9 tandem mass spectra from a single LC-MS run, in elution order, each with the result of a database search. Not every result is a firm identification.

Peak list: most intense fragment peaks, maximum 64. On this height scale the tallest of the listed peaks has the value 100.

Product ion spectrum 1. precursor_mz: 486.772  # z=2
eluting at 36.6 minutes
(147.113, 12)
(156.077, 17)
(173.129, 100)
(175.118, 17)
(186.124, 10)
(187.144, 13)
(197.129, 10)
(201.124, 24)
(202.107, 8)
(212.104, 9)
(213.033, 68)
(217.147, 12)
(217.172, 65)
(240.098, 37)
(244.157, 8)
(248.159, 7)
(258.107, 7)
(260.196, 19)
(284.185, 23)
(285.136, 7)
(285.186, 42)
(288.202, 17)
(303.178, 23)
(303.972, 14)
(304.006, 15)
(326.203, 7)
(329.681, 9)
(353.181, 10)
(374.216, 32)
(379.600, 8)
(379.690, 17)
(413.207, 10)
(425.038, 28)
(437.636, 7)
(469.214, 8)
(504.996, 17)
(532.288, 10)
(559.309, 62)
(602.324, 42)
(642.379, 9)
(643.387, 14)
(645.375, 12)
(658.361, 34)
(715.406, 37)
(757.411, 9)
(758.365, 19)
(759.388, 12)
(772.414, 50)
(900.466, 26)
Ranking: unknown

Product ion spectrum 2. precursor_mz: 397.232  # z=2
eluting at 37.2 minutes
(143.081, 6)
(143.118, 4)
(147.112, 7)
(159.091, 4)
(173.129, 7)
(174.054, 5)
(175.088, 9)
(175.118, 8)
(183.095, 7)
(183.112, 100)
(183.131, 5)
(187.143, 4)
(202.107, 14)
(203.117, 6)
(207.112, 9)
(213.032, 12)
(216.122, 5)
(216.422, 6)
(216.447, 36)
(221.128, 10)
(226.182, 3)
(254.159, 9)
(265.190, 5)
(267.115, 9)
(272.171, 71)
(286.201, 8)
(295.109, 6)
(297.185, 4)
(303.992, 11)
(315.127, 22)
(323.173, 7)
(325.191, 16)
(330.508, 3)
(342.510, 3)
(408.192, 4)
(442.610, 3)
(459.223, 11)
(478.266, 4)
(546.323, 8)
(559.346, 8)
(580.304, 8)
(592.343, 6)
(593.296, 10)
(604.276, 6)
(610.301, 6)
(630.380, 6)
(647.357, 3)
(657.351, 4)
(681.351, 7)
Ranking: unknown

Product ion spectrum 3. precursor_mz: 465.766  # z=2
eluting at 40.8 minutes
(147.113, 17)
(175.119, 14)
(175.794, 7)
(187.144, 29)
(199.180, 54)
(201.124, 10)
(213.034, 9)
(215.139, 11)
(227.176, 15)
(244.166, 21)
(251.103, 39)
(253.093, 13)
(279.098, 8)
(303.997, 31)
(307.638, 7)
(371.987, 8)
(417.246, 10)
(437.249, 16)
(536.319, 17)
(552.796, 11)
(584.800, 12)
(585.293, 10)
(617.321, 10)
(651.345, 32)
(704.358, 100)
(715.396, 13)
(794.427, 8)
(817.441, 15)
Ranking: {"LLSAEIER": "90%"}
Intensity explained: 40%; From protein: KH domain-containing, RNA-binding, signal transduction-associated protein 1 (khdrbs1a, Q6NW56); Protein positions: 38-45; Organism: Danio rerio; Order not shown by the fragments: A4-E5, I6-E7
Fragment assignments: 175.119 is y1 | 199.180 is a2 | 227.176 is b2 | 417.246 is y3 | 617.321 is y5 | 704.358 is y6 | 817.441 is y7

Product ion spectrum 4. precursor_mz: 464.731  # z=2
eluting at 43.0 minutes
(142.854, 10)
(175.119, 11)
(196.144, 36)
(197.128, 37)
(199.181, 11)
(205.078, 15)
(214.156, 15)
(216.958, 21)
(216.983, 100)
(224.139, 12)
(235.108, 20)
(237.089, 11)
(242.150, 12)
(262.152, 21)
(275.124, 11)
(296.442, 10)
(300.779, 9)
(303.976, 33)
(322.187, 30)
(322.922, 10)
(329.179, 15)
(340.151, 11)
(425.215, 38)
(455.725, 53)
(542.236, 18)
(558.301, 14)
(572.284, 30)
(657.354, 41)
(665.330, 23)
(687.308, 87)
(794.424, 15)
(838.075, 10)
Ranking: {"QIDFYSR": "95%"}
Intensity explained: 38%; From protein: Protein-serine/threonine kinase (pdk1, E7F3U3); Protein positions: 14-20; Organism: Danio rerio; Order not shown by the fragments: Q1-I2
Fragment assignments: 175.119 is y1 | 214.156 is a2 | 224.139 is b2-H2O | 242.150 is b2 | 262.152 is y2 | 329.179 is a3 | 340.151 is b3-NH3 | 425.215 is y3 | 455.725 is prec-H2O²⁺ | 572.284 is y4 | 687.308 is y5

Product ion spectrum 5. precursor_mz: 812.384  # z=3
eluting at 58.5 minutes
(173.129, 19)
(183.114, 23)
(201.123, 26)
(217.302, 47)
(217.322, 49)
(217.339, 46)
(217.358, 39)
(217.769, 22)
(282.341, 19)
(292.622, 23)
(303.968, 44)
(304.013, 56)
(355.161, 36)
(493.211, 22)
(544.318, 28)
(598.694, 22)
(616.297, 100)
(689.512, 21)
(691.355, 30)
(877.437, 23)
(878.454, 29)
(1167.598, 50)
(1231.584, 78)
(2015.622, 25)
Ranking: unassigned

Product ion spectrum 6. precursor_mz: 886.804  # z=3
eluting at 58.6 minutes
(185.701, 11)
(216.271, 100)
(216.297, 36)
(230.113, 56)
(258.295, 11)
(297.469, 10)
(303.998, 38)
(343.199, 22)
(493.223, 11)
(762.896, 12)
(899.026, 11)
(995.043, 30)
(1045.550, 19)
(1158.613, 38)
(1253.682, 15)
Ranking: {"TQLPETPAPTQVAAPQPELKPSTEK": "60%", "something unlisted": "40%"}
Fragment assignments: 230.113 is b2 | 343.199 is b3 | 995.043 is y19²⁺ | 1045.550 is y20²⁺ | 1158.613 is y22²⁺ | 1253.682 is y11

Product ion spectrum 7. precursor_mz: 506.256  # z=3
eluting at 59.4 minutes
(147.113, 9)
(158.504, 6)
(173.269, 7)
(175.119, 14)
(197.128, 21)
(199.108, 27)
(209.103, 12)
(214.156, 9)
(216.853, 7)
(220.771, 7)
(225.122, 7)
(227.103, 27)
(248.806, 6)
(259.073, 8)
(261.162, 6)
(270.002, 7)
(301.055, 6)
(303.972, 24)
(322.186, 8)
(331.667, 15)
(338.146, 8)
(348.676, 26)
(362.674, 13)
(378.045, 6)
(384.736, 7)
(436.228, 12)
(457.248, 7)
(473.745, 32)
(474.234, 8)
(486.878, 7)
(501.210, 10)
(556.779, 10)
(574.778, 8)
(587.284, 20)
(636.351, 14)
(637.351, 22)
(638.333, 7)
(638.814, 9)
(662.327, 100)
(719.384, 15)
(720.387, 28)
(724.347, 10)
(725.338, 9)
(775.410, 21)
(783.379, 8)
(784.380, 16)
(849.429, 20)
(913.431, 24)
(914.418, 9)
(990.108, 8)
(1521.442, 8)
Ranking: {"QLYEAHLPENFR": "98%"}
Intensity explained: 35%; From protein: Stromal membrane-associated protein 1 isoform X1 (smap1, A0A8M9Q9Y2); Protein positions: 96-107; Organism: Danio rerio; Order not shown by the fragments: Q1-Y3, E4-H6, P8-E9
Fragment assignments: 175.119 is y1 | 214.156 is a2 | 225.122 is b2-NH3 | 322.186 is y2 | 331.667 is y5²⁺ | 338.146 is int. EAH | 362.674 is b6-H2O²⁺ | 436.228 is y3 | 501.210 is int. YEAH | 556.779 is y9²⁺ | 587.284 is b5-H2O | 662.327 is y5 | 724.347 is b6-H2O | 775.410 is y6

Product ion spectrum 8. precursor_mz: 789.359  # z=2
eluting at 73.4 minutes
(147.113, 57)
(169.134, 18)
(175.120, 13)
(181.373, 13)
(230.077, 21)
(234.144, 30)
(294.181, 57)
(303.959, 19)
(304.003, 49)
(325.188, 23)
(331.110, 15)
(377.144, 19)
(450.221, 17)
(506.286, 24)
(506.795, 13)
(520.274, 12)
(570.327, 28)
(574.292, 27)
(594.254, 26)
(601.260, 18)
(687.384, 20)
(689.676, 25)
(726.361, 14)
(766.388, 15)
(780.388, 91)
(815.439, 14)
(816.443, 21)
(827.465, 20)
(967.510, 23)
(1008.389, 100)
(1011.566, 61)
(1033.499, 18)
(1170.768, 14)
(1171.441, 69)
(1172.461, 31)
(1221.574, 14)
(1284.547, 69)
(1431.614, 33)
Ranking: {"(+42.01)-TGREDEYDYLFK": "75%", "something unlisted": "25%"}
Fragment assignments: 147.113 is y1 | 294.181 is y2 | 570.327 is y4 | 601.260 is b5 | 1008.389 is b8 | 1171.441 is b9 | 1284.547 is b10 | 1431.614 is b11

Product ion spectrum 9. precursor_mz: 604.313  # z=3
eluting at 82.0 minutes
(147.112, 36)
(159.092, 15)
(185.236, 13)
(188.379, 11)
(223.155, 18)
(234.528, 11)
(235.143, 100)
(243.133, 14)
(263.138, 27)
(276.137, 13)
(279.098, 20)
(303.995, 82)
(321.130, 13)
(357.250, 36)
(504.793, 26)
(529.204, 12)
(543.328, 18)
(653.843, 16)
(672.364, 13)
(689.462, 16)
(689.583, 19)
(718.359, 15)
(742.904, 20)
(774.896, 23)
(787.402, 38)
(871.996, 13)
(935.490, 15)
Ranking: {"YVLEAAQTHIFM(+15.99)LMK": "55%", "YVLEAAQTHIFMLM(+15.99)K": "30%", "something unlisted": "15%"}
Localization is not certain.
From protein: Regulator of G-protein signaling 9a isoform X1 (rgs9a, A0AC58IZN6); Protein positions: 386-400; Organism: Danio rerio
Fragment assignments under the best match: 147.112 is y1 | 235.143 is a2 | 263.138 is b2 | 653.843 is y11²⁺ | 718.359 is y12²⁺ | 742.904 is y13-CH4SO²⁺ | 774.896 is y13²⁺ | 935.490 is y7

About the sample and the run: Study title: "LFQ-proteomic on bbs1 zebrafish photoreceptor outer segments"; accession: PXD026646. The biological material was derived from Danio rerio. The sample: material: photoreceptor outer segments (retina); genotype: bbs1 knockout; time: adult, 5 months; extract: sucrose gradient enriched outer segments. Protease: trypsin. The fragmentation method was HCD, and the measurements were made on Q Exactive HF.